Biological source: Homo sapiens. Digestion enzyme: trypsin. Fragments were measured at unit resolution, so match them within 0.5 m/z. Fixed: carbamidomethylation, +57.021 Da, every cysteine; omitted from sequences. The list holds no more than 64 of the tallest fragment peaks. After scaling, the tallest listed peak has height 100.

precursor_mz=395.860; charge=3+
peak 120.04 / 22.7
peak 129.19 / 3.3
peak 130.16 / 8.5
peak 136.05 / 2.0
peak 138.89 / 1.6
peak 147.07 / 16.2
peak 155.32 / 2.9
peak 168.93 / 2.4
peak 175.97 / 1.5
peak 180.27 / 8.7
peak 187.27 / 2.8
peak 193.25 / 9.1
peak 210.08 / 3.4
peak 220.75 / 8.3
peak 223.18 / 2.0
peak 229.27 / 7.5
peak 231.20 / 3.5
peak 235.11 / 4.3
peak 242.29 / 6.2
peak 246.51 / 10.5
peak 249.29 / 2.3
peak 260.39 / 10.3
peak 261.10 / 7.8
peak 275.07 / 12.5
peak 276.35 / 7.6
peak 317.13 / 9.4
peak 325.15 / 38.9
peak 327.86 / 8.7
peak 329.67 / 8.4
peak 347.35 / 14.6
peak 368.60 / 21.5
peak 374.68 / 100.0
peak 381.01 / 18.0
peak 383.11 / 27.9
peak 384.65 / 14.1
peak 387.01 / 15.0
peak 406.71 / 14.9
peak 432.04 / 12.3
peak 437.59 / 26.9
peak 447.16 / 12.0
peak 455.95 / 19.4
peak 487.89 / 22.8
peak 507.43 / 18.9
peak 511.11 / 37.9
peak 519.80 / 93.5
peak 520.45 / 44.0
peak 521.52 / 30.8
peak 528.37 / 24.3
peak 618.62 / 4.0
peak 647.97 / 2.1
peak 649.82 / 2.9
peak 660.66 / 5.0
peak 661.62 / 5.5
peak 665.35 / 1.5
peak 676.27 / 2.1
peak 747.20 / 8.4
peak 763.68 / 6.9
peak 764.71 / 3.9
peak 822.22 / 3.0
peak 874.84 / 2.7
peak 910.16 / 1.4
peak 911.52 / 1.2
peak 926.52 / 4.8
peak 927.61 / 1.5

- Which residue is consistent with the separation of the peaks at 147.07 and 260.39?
  The peaks are 113.32 apart, matching leucine or isoleucine (L/I) with residue mass 113.08.

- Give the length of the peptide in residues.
  9 residues.

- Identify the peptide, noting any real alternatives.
  FKM(diox)PEM(ox)NIK
P(correct): 0.90

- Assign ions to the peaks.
  y1-H2O+: 129.19
y1+: 147.07
y2-H2O+: 242.29
y2+: 260.39
b2+: 276.35
y6++: 374.68
b6++: 406.71
y7++: 455.95
y8++: 519.80
b5+: 665.35
b7+: 926.52
b7+ 13C: 927.61

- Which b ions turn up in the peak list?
  b2, b5, b6 and b7.